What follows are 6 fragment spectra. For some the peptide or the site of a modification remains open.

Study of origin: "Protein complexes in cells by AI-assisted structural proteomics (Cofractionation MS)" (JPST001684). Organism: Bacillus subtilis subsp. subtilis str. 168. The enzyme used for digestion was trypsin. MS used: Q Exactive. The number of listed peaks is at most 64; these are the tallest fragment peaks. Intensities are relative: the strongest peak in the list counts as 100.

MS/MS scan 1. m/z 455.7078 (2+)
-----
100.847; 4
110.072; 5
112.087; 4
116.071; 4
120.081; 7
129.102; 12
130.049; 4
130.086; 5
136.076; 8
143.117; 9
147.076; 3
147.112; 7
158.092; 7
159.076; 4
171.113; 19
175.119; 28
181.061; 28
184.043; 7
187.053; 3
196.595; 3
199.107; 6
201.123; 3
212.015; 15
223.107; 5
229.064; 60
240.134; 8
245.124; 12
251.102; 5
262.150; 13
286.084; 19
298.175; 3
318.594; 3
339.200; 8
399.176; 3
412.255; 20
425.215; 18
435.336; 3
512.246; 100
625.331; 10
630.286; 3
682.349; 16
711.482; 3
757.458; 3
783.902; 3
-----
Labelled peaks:
175.119  y1
262.150  y2
425.215  y3
512.246  y4
625.331  y5
682.349  y6
229.064  b2
286.084  b3
158.092  y1-NH3
245.124  y2-NH3
143.117  internal GL-CO
171.113  internal GL
201.123  internal LS
223.107  internal SY-CO
251.102  internal SY
112.087  imm(R-NH3)
136.076  imm(Y)
Call: MN[Ammonia-loss]GLSYSR
Estimated probability: 75%
Other contenders: nothing close

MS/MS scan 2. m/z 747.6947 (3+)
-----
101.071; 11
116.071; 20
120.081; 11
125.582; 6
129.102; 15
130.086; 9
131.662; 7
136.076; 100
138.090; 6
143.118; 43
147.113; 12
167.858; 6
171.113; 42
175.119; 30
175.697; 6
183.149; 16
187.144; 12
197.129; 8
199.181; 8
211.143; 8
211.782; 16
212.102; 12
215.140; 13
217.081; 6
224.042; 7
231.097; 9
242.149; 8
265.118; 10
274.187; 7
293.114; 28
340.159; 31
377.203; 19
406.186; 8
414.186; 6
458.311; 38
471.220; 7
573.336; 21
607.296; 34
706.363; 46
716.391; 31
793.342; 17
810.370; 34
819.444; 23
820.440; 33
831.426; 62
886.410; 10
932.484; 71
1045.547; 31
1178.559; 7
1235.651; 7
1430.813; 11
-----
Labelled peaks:
175.119  y1
274.187  y2
458.311  y4
573.336  y5
716.391  y6
831.426  y7
932.484  y8
1045.547  y9
886.410  b10-H2O
101.071  a2
136.076  imm(Y)
Call: AGSSGQAMTIYELTDE[Methyl]DALVR
Estimated probability: 40%
Other contenders: nothing close

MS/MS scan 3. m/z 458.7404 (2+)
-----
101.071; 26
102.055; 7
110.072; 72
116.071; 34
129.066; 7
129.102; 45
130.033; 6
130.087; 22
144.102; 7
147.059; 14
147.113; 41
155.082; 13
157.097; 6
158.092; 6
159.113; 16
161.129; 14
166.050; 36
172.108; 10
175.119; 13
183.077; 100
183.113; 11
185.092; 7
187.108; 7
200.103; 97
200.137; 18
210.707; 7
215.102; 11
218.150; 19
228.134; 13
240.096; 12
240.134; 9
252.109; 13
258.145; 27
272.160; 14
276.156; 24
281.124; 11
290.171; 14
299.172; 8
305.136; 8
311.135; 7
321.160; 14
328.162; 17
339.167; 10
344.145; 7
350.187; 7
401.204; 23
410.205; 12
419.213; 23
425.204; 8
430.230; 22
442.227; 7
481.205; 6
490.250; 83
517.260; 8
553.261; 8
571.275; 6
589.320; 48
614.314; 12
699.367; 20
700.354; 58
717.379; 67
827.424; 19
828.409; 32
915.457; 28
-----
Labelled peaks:
147.113  y1
276.156  y2
419.213  y3
490.250  y4
589.320  y5
717.379  y6
200.103  b2
328.162  b3
129.102  y1-H2O
130.087  y1-NH3
258.145  y2-H2O
401.204  y3-H2O
699.367  y6-H2O
700.354  y6-NH3
350.187  y6-H2O^2
827.424  y7-H2O
828.409  y7-NH3
183.077  b2-NH3
311.135  b3-NH3
410.205  b4-NH3
172.108  a2
187.108  internal AE[Methyl]-CO
200.137  internal QV-CO
215.102  internal AE[Methyl]
228.134  internal QV
299.172  internal QVA
344.145  internal AE[Methyl]E
442.227  internal QVAE[Methyl]
101.071  imm(Q)
102.055  imm(E)
Call: AQQVAE[Methyl]EK
Estimated probability: 55%
Other contenders: AQQVAEE[Methyl]K (35%)
Positional isomers that this scan does not fully resolve.

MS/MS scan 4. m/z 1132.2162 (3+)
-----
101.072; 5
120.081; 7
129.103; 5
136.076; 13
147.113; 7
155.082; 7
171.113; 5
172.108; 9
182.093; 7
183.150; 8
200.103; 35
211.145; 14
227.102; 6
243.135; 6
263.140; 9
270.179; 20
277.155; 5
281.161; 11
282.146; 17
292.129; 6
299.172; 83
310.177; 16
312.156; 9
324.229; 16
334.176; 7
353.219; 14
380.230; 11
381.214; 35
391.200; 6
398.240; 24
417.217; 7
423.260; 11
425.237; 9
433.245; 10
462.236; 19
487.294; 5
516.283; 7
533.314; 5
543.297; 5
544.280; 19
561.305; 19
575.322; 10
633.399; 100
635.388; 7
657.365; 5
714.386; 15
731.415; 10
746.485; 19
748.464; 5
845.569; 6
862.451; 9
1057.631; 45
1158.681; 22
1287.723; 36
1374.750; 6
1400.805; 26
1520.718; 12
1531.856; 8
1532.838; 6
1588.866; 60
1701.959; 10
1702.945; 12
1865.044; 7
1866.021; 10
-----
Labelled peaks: nothing assigned
Call: unidentified

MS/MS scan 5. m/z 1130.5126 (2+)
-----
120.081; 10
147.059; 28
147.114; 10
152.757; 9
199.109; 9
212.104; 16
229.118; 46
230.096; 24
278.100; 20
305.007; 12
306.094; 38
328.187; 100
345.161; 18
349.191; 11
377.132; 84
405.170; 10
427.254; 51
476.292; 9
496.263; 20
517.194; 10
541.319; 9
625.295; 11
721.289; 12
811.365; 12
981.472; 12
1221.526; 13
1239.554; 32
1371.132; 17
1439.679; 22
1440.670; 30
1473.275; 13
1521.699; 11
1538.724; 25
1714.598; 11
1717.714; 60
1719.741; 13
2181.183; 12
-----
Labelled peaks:
147.114  y1
349.191  y3
496.263  y4
625.295  y5
811.365  y7
981.472  y9
1239.554  y11
1439.679  y13
1538.724  y14
306.094  b2
377.132  b3
721.289  b6
1221.526  y11-H2O
1521.699  y14-NH3
147.059  a1
278.100  a2
229.118  internal VE
345.161  internal C[+71.0371]AV
120.081  imm(F)
1440.670  y13 13C
Call: C[+71.0371]MAC[+71.0371]AVVTVEEGIADEFMAK selected as M+1
Estimated probability: 90%
Other contenders: nothing close

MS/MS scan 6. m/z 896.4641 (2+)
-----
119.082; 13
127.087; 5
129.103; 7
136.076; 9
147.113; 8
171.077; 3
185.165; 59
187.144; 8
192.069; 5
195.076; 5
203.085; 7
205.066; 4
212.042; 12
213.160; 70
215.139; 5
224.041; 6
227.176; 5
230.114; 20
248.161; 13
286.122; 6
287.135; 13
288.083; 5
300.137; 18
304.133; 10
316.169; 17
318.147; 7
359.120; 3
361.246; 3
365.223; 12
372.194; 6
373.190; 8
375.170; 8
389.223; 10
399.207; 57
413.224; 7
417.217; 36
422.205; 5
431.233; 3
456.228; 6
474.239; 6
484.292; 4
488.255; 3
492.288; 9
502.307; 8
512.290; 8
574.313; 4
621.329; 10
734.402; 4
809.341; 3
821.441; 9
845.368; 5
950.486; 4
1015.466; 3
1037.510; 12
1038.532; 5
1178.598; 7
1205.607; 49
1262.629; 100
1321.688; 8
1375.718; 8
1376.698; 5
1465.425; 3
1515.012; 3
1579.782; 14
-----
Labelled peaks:
147.113  y1
248.161  y2
361.246  y3
492.288  y4
621.329  y5
734.402  y6
821.441  y7
950.486  y8
1037.510  y9
1205.607  y11
1262.629  y12
1375.718  y13
1579.782  y15
213.160  b2
316.169  b3
417.217  b4
129.103  y1-H2O
399.207  b4-H2O
512.290  b5-H2O
185.165  a2
389.223  a4
187.144  internal TI-CO
203.085  internal VC
205.066  internal CT
215.139  internal TI
286.122  internal VCT-H2O
300.137  internal CTI-H2O
304.133  internal VCT
318.147  internal CTI
375.170  internal CTIG
Call: IVCTIGPASESIEMLTK
Estimated probability: 90%
Other contenders: nothing close